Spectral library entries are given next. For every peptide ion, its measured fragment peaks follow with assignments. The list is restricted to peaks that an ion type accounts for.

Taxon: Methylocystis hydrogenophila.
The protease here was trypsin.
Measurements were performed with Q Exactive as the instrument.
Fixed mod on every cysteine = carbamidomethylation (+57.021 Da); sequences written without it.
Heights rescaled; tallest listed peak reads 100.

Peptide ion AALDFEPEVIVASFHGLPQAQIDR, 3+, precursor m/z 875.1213
    201.123 / 4 "internal LD-CO"
    211.144 / 6 "internal LP"
    227.103 / 11 "internal EP"
    229.118 / 13 "internal LD"
    235.107 / 7 "internal SF"
    256.166 / 8 "b3"
    263.103 / 7 "internal DF"
    277.118 / 9 "internal FE"
    290.147 / 4 "y2"
    300.156 / 7 "internal ALD"
    326.171 / 16 "internal PEV"
    371.192 / 17 "b4"
    376.185 / 6 "internal LDF"
    392.146 / 6 "internal DFE"
    439.255 / 10 "internal PEVI"
    455.212 / 5 "internal EPEV"
    490.268 / 6 "y9-H2O 2+"
    505.228 / 4 "internal LDFE"
    518.259 / 4 "b5"
    538.327 / 6 "internal PEVIV"
    567.805 / 3 "y10 2+"
    609.364 / 4 "internal PEVIVA"
    647.302 / 8 "b6"
    720.379 / 5 "y13 2+"
    769.906 / 8 "y14 2+"
    770.409 / 9 "y14 2+ M+1"
    826.452 / 15 "y15 2+"
    827.437 / 41 "y7"
    940.521 / 8 "y8"
    980.521 / 13 "y9-NH3"
    989.031 / 100 "y18 2+"
    997.543 / 30 "y9"
    1044.546 / 9 "y19-H2O 2+"
    1053.556 / 19 "y19 2+"
    1127.087 / 17 "y20 2+"
    1134.599 / 22 "y10"
    1241.137 / 4 "y22 2+"
    1281.667 / 10 "y11"
    1368.702 / 20 "y12"
    1439.738 / 23 "y13"
    1538.809 / 14 "y14"
    1651.888 / 6 "y15"
Confidence in the match: 99%